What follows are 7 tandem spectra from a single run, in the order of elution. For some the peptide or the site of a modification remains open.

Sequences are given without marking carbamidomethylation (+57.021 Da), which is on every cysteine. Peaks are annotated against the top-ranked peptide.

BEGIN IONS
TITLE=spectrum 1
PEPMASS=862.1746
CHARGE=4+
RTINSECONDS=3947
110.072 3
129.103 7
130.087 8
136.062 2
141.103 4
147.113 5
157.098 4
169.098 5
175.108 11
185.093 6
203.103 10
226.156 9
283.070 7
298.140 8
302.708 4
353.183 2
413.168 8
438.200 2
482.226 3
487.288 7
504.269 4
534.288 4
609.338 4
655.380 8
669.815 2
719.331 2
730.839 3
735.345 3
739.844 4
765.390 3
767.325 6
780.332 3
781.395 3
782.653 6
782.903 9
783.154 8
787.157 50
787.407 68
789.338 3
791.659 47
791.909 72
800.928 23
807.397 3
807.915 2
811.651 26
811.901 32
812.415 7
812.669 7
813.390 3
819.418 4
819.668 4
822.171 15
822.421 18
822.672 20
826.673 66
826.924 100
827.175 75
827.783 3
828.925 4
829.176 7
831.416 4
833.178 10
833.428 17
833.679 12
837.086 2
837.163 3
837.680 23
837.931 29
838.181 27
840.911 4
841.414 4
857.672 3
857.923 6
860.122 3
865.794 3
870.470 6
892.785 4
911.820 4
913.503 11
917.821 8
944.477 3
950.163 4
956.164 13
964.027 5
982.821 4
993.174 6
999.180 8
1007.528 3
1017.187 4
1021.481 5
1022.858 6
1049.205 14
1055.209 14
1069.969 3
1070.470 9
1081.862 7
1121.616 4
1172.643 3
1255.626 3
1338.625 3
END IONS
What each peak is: {"147.113": "y1+ +K", "487.288": "y5+", "655.380": "y7+ +PA", "870.470": "y9+ +SQ", "1007.528": "y10+ +H", "504.269": "y10++", "800.928": "y16++", "534.288": "y16+++", "913.503": "y18++ +PK", "609.338": "y18+++", "964.027": "y19++ +T", "1121.616": "y22++ +TTL", "203.103": "b2+ +TT", "813.390": "b23+++", "129.103": "y1-H2O+", "130.087": "y1-NH3+", "185.093": "b2-H2O+", "353.183": "b4-H2O+", "482.226": "b5-H2O+", "175.108": "a2+", "857.672": "p-NH3++++", "110.072": "Imm-H", "857.923": "p-NH3++++ M+1"}
Sequence: TTPAEN[Deamidated]GVNHT[Phospho]TTLTPKPPSQALHSQPAPGSVK at M+1
Assignment confidence: 45%
Not ruled out: TT[Phospho]PAENGVNHTTTLTPKPPSQALHSQPAPGSVK at M+2 [20%]; TTPAENGVN[Deamidated]HT[Phospho]TTLTPKPPSQALHSQPAPGSVK at M+1 [10%]; T[Phospho]TPAENGVNHTTTLTPKPPSQALHSQPAPGSVK at M+2 [5%]

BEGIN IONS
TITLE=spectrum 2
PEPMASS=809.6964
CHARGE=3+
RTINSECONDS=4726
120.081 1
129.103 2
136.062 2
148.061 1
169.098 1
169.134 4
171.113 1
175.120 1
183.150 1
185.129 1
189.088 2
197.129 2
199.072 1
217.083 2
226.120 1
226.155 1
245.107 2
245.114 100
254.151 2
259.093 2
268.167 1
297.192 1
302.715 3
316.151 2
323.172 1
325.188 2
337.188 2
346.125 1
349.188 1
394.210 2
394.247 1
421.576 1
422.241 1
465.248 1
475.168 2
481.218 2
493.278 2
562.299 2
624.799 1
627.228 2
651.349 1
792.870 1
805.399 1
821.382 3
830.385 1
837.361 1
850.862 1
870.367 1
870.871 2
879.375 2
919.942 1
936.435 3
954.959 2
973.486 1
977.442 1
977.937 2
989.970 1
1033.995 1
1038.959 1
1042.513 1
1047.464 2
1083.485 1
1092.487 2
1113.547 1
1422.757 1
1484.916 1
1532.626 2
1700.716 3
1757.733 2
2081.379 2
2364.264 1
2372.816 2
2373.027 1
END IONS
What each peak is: {"148.061": "y1+ +E", "245.114": "y2+ +P", "316.151": "y3+ +A", "217.083": "b2+ +SE", "346.125": "b3+ +E", "475.168": "b4+ +E", "1532.626": "b13+", "1700.716": "b15+ +PA", "850.862": "b15++", "1757.733": "b16+ +G", "879.375": "b16++", "977.442": "b18++ +PV", "199.072": "b2-H2O+", "830.385": "b16-H3PO4++", "870.367": "b16-H2O++", "870.871": "b16-NH3++", "1047.464": "b20-H2O++", "1083.485": "b21-NH3++", "189.088": "a2+", "169.098": "int(PA)", "169.134": "int(PV-CO)", "171.113": "int(VA)", "197.129": "int(PV)", "226.120": "int(PAG)", "254.151": "int(GPV)", "259.093": "int(EE)", "268.167": "int(PVA)", "323.172": "int(PAGP)", "325.188": "int(AGPV)", "422.241": "int(PAGPV)", "481.218": "int(THQN)", "493.278": "int(PAGPVA)", "977.937": "b18++ M+1"}
Sequence: SEEETS[Phospho]PLVTHQNPAGPVASAPE
Assignment confidence: 70%
Not ruled out: SEEET[Phospho]SPLVTHQNPAGPVASAPE [15%]; SEEETSPLVT[Phospho]HQNPAGPVASAPE [5%]
Protein: Neutral amino acid transporter A (SLC1A4, P43007)

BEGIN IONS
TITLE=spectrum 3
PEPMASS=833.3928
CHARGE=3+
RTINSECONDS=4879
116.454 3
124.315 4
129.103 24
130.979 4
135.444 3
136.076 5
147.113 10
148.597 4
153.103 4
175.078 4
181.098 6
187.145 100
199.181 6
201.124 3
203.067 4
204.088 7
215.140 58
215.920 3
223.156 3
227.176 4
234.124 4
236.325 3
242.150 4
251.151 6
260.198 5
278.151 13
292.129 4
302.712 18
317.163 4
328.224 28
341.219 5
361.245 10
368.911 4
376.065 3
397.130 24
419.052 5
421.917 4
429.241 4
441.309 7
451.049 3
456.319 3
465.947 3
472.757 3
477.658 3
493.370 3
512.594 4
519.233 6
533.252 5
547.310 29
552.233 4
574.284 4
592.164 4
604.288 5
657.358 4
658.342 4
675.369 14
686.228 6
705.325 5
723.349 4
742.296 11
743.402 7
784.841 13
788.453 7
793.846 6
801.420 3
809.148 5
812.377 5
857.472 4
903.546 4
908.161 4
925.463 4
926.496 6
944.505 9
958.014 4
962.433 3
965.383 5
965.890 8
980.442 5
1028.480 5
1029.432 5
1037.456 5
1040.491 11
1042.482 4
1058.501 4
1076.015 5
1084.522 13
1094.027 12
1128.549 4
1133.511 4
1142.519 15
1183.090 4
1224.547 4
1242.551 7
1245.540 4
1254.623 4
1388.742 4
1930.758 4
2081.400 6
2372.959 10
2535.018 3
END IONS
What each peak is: {"147.113": "y1+ +K", "260.198": "y2+ +L", "361.245": "y3+ +T", "547.310": "y5+ +GE", "675.369": "y6+ +Q", "788.453": "y7+ +L", "1042.482": "y9+ +SS[Phospho]", "965.383": "y17++", "1029.432": "y18++ +K", "1142.519": "y20++ +LI", "215.140": "b2+ +TI", "328.224": "b3+ +L", "441.309": "b4+ +I", "1254.623": "b11+", "129.103": "y1-H2O+", "657.358": "y6-H2O+", "658.342": "y6-NH3+", "857.472": "y8-H3PO4+", "429.241": "y8-H3PO4++", "944.505": "y9-H3PO4+", "472.757": "y9-H3PO4++", "980.442": "y18-H3PO4++", "1133.511": "y20-H2O++", "187.145": "a2+", "199.181": "int(IL-CO)", "203.067": "int(DS)", "227.176": "int(IL)", "242.150": "int(LQ)", "686.228": "int(PDENDD)", "965.890": "y17++ M+1"}
Sequence: TILIKPDENDDSDSS[Phospho]LQGETLK
Assignment confidence: 70%
Not ruled out: TILIKPDENDDSDS[Phospho]SLQGETLK [25%]
Protein: Probable E3 ubiquitin-protein ligase HECTD4 (HECTD4, Q9Y4D8)

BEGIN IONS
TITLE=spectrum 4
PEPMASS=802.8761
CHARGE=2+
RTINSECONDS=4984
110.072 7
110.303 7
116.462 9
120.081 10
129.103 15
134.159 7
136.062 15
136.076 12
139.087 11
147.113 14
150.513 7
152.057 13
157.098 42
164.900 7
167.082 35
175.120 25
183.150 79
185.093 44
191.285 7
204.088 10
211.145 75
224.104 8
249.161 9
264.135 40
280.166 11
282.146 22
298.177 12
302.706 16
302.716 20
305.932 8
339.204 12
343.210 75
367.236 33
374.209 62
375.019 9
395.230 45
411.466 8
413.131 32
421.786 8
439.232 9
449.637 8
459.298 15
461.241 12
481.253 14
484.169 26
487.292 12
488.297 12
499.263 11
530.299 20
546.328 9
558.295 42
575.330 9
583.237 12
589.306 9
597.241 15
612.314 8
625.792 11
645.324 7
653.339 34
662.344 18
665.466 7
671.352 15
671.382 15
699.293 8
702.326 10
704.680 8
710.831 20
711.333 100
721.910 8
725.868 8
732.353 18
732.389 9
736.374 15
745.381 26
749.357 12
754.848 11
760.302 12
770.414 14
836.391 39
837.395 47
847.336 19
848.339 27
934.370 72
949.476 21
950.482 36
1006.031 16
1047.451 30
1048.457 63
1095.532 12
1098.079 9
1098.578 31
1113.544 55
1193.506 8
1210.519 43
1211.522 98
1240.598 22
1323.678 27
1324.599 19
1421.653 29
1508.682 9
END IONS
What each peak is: {"175.120": "y1+ +R", "343.210": "y3+ +PA", "597.241": "y5+ +SS[Phospho]", "760.302": "y6+ +Y", "847.336": "y7+ +S", "934.370": "y8+ +S", "1047.451": "y9+ +I", "1210.519": "y10+ +Y", "710.831": "y12++ +PI", "185.093": "b2+ +PS", "282.146": "b3+ +P", "395.230": "b4+ +I", "558.295": "b5+ +Y", "671.382": "b6+ +I", "1095.532": "b10+", "499.263": "y5-H3PO4+", "749.357": "y7-H3PO4+", "836.391": "y8-H3PO4+", "949.476": "y9-H3PO4+", "167.082": "b2-H2O+", "264.135": "b3-H2O+", "157.098": "a2+", "367.236": "a4+", "530.299": "a5+", "280.166": "int(SPI-H2O)", "298.177": "int(SPI)", "374.209": "int(PIY)", "461.241": "int(SPIY)", "487.292": "int(PIYI)", "136.076": "Imm-Y"}
Sequence: PSPIYISSYSS[Phospho]PAR
Assignment confidence: 90%
Not ruled out: PSPIYISSYS[Phospho]SPAR [5%]
Modified residues: phosphorylation on S11 | Protein: Plakophilin-4 (PKP4, Q99569) | Order not fixed by the main ion series: P1-S2, P12-A13

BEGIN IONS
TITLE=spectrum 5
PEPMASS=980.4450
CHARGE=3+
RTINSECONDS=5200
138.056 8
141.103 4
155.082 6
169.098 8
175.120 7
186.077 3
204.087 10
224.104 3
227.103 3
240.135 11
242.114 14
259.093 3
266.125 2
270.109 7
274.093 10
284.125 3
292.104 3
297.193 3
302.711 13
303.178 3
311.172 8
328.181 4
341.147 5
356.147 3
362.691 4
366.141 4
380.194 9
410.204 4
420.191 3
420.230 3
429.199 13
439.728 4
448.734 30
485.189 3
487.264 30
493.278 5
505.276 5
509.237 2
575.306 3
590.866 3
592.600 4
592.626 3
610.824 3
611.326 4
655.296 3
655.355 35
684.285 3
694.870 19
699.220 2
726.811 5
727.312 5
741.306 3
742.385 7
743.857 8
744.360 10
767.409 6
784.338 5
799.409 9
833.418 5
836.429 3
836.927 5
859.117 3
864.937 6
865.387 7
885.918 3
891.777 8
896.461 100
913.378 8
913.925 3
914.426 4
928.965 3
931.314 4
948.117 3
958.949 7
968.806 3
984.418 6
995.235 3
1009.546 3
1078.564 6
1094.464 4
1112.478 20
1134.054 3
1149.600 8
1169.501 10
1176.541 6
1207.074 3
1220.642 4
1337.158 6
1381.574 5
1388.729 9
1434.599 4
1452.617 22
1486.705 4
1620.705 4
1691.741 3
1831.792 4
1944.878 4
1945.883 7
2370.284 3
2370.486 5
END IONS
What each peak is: {"175.120": "y1+ +R", "303.178": "y2+ +Q", "487.264": "y4+ +PS", "655.355": "y6+ +PA", "328.181": "y6++", "742.385": "y7+ +S", "799.409": "y8+ +G", "896.461": "y9+ +P", "448.734": "y9++", "1009.546": "y10+ +L", "505.276": "y10++", "1176.541": "y11+ +S[Phospho]", "1486.705": "y15+", "743.857": "y15++", "913.925": "y19++", "429.199": "b4+", "655.296": "b6+ +PE", "784.338": "b7+ +E", "913.378": "b8+ +E", "984.418": "b9+ +A", "1112.478": "b10+ +Q", "1169.501": "b11+ +G", "1381.574": "b13+ +PD", "1452.617": "b14+ +A", "1620.705": "b16+ +PA", "1691.741": "b17+ +A", "362.691": "y7-H2O++", "439.728": "y9-H2O++", "1078.564": "y11-H3PO4+", "1149.600": "y12-H3PO4+", "575.306": "y12-H3PO4++", "1220.642": "y13-H3PO4+", "610.824": "y13-H3PO4++", "1388.729": "y15-H3PO4+", "694.870": "y15-H3PO4++", "836.429": "y18-H3PO4++", "864.937": "y19-H3PO4++", "928.965": "y20-H3PO4++", "1094.464": "b10-H2O+", "1434.599": "b14-H2O+", "1831.792": "b19-H3PO4+", "1944.878": "b20-H3PO4+", "141.103": "int(AP-CO)", "155.082": "int(GP)", "169.098": "int(AP)", "224.104": "int(PGS-H2O)", "227.103": "int(EP)", "240.135": "int(APA)", "242.114": "int(PGS)", "259.093": "int(EE)", "270.109": "int(GPD)", "284.125": "int(PDA)", "311.172": "int(APAA)", "341.147": "int(GPDA)", "356.147": "int(EEP)", "410.204": "int(PGSPA)", "485.189": "int(EEPE)", "684.285": "int(PEEEAQ)", "611.326": "y13-H3PO4++ M+1", "744.360": "y15++ M+1", "836.927": "y18-H3PO4++ M+1", "914.426": "y19++ M+1", "1945.883": "b20-H3PO4+ M+1"}
Sequence: LGEEPEEEAQGPDAPAAAS[Phospho]LPGSPAPSQR at M+1
Assignment confidence: 99%
Not ruled out: n/a
Modified residues: phosphorylation on S19 | Protein: Formin-2 (FMN2, Q9NZ56) | Order not fixed by the main ion series: L1-E4, P5-E6, P12-D13, P15-A16, P24-A25, P26-S27

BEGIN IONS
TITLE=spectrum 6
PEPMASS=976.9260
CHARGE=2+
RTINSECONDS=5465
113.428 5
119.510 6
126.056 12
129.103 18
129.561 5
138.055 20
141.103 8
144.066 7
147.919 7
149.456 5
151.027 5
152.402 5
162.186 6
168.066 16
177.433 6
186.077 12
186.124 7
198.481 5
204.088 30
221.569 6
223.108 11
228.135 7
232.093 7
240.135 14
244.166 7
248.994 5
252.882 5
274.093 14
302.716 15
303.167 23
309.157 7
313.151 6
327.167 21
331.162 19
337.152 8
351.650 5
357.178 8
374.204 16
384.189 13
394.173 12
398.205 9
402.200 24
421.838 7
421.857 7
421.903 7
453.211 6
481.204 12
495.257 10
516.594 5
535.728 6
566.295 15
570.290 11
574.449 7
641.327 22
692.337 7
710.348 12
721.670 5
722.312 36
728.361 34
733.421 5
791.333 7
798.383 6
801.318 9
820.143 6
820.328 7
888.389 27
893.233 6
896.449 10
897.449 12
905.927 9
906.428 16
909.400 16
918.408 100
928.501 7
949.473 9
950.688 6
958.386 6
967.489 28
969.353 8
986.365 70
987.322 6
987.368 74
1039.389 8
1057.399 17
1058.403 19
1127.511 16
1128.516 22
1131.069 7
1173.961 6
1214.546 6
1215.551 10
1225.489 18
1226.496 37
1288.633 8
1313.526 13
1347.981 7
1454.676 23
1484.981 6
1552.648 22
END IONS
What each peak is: {"223.108": "y2+ +GF", "337.152": "y4+ +GG", "394.173": "y5+ +G", "481.204": "y6+ +S", "722.312": "y9+ +PGS", "986.365": "y11+ +PS[Phospho]", "1057.399": "y12+ +A", "1225.489": "y14+ +PA", "232.093": "b3+ +SSG", "331.162": "b4+ +V", "402.200": "b5+ +A", "570.290": "b7+ +PA", "641.327": "b8+ +A", "728.361": "b9+ +S", "896.449": "b11+ +PA", "967.489": "b12+ +A", "791.333": "y10-H3PO4+", "888.389": "y11-H3PO4+", "1039.389": "y12-H2O+", "1127.511": "y14-H3PO4+", "1214.546": "y15-H3PO4+", "313.151": "b4-H2O+", "384.189": "b5-H2O+", "710.348": "b9-H2O+", "949.473": "b12-H2O+", "303.167": "a4+", "374.204": "a5+", "228.135": "int(GVA)", "240.135": "int(APA)", "327.167": "int(PAAS)", "495.257": "int(PAASPA)", "987.368": "y11+ M+1", "1058.403": "y12+ M+1", "1128.516": "y14-H3PO4+ M+1"}
Sequence: SSGVAPAASPAAPS[Phospho]PGSSGGGGF
Assignment confidence: 99%
Not ruled out: n/a
Modified residues: phosphorylation on S14 | Protein: Synapsin-1 (SYN1, P17600) | Order not fixed by the main ion series: S1-G3, P6-A7, P10-A11, P13-S14, P15-S17, G22-F23

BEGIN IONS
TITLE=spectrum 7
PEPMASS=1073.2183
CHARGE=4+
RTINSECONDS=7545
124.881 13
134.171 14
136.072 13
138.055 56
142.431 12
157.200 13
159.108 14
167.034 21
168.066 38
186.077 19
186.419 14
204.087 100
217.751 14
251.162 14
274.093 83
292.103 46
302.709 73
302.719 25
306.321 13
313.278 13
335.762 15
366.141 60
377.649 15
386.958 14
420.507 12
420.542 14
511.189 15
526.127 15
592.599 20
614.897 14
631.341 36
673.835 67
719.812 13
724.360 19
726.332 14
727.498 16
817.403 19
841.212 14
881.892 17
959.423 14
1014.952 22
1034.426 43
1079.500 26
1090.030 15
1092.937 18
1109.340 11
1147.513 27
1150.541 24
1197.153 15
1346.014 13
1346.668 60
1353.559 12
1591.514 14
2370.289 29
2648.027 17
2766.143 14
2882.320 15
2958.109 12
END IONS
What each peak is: {"631.341": "y6+", "817.403": "y8+ +DA", "1079.500": "y10+ +DF", "1150.541": "y11+ +A", "1346.668": "y13+ +PV", "673.835": "y13++", "724.360": "y14++ +T", "1034.426": "b9+", "1147.513": "b10+ +I"}
Sequence: SQEMVMEQAIPPDSVET[Phospho]PTDSETDGSTPVADFDAPGTTQK at M+1
Assignment confidence: 25%
Not ruled out: SQEMVMEQAIPPDS[Phospho]VETPTDSETDGSTPVADFDAPGTTQK at M+1 [15%]; SQEMVMEQAIPPDSVETPTDS[Phospho]ETDGSTPVADFDAPGTTQK at M+1 [10%]; SQEMVMEQAIPPDSVETPT[Phospho]DSETDGSTPVADFDAPGTTQK at M+1 [5%]

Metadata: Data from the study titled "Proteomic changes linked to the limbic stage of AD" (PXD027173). Organism of origin: Homo sapiens. Postmortem brain regions affected in the limbic stage of Alzheimer's disease (Braak III-IV) were compared with control brains by global proteomics, acetylation stoichiometry and phosphoproteomics. The regions are total hippocampus, CA1, entorhinal cortex and perirhinal cortex. Only 7 runs are deposited here, all from Alzheimer's disease tissue, mostly phosphoproteome runs. Sample conditions: material: brain tissue, perirhinal cortex; clinical group: Alzheimer's disease (Braak stage III-IV); extract: Fe(III)-IMAC phosphopeptide enrichment. Enzyme: trypsin. Instrument and fragmentation method: Q Exactive HF, HCD.